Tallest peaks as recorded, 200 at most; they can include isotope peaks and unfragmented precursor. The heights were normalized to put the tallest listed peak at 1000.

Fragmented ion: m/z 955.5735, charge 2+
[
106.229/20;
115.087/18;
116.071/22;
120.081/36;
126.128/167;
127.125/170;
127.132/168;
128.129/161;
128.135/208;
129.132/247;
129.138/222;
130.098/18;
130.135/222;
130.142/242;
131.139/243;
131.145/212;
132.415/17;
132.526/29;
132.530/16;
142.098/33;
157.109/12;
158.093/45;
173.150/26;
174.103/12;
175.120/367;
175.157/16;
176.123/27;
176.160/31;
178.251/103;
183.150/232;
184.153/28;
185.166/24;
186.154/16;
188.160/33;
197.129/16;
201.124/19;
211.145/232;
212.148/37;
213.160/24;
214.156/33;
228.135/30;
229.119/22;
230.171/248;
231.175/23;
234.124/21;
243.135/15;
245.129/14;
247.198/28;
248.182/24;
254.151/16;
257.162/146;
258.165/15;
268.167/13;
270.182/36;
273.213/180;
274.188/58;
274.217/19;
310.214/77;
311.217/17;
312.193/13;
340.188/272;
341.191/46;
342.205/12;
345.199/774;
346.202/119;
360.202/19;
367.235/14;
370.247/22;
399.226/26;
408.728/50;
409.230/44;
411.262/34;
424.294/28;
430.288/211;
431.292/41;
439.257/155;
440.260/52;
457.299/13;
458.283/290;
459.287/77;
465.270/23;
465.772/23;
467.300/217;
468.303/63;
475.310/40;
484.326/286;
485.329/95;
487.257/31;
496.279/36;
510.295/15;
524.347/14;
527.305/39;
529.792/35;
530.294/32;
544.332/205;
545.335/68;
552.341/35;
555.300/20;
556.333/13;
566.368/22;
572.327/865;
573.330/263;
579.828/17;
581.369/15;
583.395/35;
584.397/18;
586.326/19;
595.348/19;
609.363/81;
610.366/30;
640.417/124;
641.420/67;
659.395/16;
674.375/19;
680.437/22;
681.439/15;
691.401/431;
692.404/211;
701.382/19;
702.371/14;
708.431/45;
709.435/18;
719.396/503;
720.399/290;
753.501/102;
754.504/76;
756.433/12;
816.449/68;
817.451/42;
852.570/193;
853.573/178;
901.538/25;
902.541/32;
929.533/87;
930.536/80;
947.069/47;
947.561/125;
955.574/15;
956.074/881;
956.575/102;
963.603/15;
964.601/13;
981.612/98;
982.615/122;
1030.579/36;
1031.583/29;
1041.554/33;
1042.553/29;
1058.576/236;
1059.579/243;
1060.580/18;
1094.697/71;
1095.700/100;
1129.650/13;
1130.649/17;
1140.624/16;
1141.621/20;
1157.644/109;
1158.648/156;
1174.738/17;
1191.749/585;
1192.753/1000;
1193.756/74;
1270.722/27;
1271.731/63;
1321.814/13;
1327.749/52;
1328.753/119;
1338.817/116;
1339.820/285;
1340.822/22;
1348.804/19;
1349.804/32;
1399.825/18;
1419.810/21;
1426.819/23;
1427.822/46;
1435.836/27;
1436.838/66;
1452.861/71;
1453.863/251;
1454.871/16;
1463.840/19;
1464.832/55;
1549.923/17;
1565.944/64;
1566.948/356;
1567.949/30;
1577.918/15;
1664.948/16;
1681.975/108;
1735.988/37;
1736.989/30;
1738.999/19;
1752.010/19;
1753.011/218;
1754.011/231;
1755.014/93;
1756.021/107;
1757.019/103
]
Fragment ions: imm. F = 120.081, tag reporter = 126.128, tag reporter = 127.125, tag reporter = 127.132, tag reporter = 128.129, tag reporter = 128.135, tag reporter = 129.132, tag reporter = 129.138, tag reporter = 130.135, tag reporter = 130.142, tag reporter = 131.139, tag reporter = 131.145, y1-H2O = 157.109, y1-NH3 = 158.093, y1 = 175.120, y1 iso1 = 176.123, int. PI-CO = 183.150, int. PI-CO iso1 = 184.153, int. VI-CO = 185.166, int. VP = 197.129, int. EV-CO = 201.124, int. PI = 211.145, int. PI iso1 = 212.148, int. VI = 213.160, int. LN = 228.135, int. EV = 229.119, cleaved tag = 230.171, cleaved tag iso1 = 231.175, int. IE = 243.135, int. FP = 245.129, int. GVP = 254.151, y2-NH3 = 257.162, y2-NH3 iso1 = 258.165, int. VIG = 270.182, y2 = 274.188, int. VPI = 310.214, int. VPI iso1 = 311.217, int. PIE = 340.188, int. PIE iso1 = 341.191, int. IEV = 342.205, b1 = 345.199, b1 iso1 = 346.202, int. IGVP = 367.235, y3-NH3 = 370.247, int. EVIG = 399.226, a2 = 430.288, a2 iso1 = 431.292, int. PIEV = 439.257, int. PIEV iso1 = 440.260, b2 = 458.283, b2 iso1 = 459.287, y4-NH3 = 467.300, y4-NH3 iso1 = 468.303, y4 = 484.326, y4 iso1 = 485.329, int. FPIE = 487.257, a3 = 544.332, a3 iso1 = 545.335, int. PIEVI = 552.341, b3-NH3 = 555.300, y5-NH3 = 566.368, b3 = 572.327, b3 iso1 = 573.330, y5 = 583.395, y5 iso1 = 584.397, int. PIEVIG = 609.363, int. PIEVIG iso1 = 610.366, y6 = 640.417, y6 iso1 = 641.420, a4 = 691.401, a4 iso1 = 692.404, b4-H2O = 701.382, b4-NH3 = 702.371, b4 = 719.396, b4 iso1 = 720.399, y7 = 753.501, y7 iso1 = 754.504, b5 = 816.449, b5 iso1 = 817.451, y8 = 852.570, y8 iso1 = 853.573, a6 = 901.538, b6 = 929.533, b6 iso1 = 930.536, precursor 2+ = 955.574, y9-H2O = 963.603, y9-H2O iso1 = 964.601, y9 = 981.612, a7 = 1030.579, a7 iso1 = 1031.583, b7-NH3 = 1041.554, b7-NH3 iso1 = 1042.553, b7 = 1058.576, b7 iso1 = 1059.579, b7 iso2 = 1060.580, y10 = 1094.697, a8 = 1129.650, a8 iso1 = 1130.649, b8-NH3 = 1140.624, b8-NH3 iso1 = 1141.621, b8 = 1157.644, b8 iso1 = 1158.648, y11 = 1191.749, b9 = 1270.722, b10 = 1327.749, y12 = 1338.817, b11 = 1426.819, y13-NH3 = 1435.836, y13 = 1452.861, y14 = 1565.944
Possible identities:
  (tmt)-DLNFPIEVIGVPIVR, firm
PTMs: a TMT 6/10/11-plex tag on the N-terminus
Elemental formula: C87[13C]4H149N20[15N]O23
Bonds covered: 13 of 14
Protein: Pantothenate synthetase (panC, B8FZE0)
Position in protein: 163-177
Species: Desulfitobacterium hafniense
Measured neutral mass: 1909.132 Da
Order not shown by the fragments: P12-I13

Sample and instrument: Sampled organism(s): Desulfitobacterium hafniense DCB-2. The digesting enzyme was trypsin. Instrument: Orbitrap Fusion Lumos; fragmentation: HCD.